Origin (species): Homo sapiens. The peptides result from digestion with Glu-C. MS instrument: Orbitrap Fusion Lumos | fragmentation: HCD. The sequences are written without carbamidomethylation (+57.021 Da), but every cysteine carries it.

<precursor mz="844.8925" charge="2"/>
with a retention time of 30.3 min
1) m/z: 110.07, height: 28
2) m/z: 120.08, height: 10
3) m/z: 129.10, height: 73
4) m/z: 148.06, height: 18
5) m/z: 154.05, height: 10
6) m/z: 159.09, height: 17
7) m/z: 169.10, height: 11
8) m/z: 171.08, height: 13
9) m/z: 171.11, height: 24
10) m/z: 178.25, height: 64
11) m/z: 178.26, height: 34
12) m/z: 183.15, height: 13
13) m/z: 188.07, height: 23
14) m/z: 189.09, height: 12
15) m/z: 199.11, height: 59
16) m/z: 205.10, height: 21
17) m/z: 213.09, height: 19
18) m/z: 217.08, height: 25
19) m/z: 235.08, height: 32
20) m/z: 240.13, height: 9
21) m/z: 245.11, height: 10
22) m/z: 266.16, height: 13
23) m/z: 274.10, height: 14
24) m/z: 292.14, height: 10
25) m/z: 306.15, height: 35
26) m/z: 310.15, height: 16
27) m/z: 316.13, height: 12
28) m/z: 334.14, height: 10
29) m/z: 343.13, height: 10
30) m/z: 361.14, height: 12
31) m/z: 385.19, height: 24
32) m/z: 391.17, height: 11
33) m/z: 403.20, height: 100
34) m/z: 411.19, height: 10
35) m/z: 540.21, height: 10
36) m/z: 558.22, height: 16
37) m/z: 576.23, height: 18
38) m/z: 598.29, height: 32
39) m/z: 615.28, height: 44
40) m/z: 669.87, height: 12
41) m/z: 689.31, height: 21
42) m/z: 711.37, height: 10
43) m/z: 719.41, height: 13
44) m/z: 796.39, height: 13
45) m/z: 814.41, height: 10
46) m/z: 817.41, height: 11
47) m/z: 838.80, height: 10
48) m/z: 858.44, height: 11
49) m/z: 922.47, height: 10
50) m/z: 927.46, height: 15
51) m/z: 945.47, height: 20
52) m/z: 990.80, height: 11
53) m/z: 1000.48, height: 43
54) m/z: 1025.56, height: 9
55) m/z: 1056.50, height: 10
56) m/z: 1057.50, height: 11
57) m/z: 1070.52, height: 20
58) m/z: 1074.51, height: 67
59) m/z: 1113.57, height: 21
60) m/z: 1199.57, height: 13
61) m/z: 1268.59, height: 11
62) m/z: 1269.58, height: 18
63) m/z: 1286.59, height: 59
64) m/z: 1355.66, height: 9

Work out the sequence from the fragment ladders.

A precursor at m/z 844.8925 with charge 2+ means a neutral mass of 1687.770 Da.

We read the y series from the C-terminus, starting from water plus a proton (19.018):
y1 205.10: +186.08 = W
y2 306.15: +101.05 = T
y3 403.20: +97.05 = P
y5 615.28: +212.08 = a gap that fits D + P (order open)
y ion 1000.48: +385.20 = a gap (residues unknown)
y ion 1113.57: +113.09 = L/I
MH+ minus the last y ion: 575.21 = a gap (residues unknown)

With a proton (1.007) as the starting point, the b ladder from the N-terminus reads:
b2 217.08: +216.07 = a gap that fits D + T, or E + S (order open)
b3 274.10: +57.02 = G
b4 361.14: +87.04 = S
b6 576.23: +215.09 = a gap that fits N + T, or Q + S (order open)
b7 689.31: +113.08 = L/I
b8 817.41: +128.10 = K
b9 945.47: +128.06 = Q
b10 1074.51: +129.04 = E
b12 1286.59: +212.08 = a gap that fits D + P (order open)
Final b -> MH+ less water: 384.18 = a gap (residues unknown)

Partial sequence: <216.07>GS<215.09>LKQE<212.08>PTW. Any L could be I.

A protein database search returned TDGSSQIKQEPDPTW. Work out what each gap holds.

216.07 = TD (calculated 216.075)
215.09 = SQ (calculated 215.091)
212.08 = PD (calculated 212.080)
The peptide's calculated mass is 1687.769 Da.

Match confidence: 0.99
Ion assignments: imm(W) (159.09); internal PT-CO (171.11); a2+ (189.09); internal PT (199.11); y1+ (205.10); internal PD (213.09); b2+ (217.08); b3+ (274.10); y2+ (306.15); b4-H2O+ (343.13); b4+ (361.14); y3-H2O+ (385.19); y3+ (403.20); internal PDPT (411.19); b6-H2O+ (558.22); b6+ (576.23); y5+ (615.28); b7+ (689.31); b8+ (817.41); b9-H2O+ (927.46); b9+ (945.47); y8+ (1000.48); b10-H2O+ (1056.50); b10-H2O+ isotope (1057.50); b10+ (1074.51); y9+ (1113.57); b12-H2O+ (1268.59); b12+ (1286.59)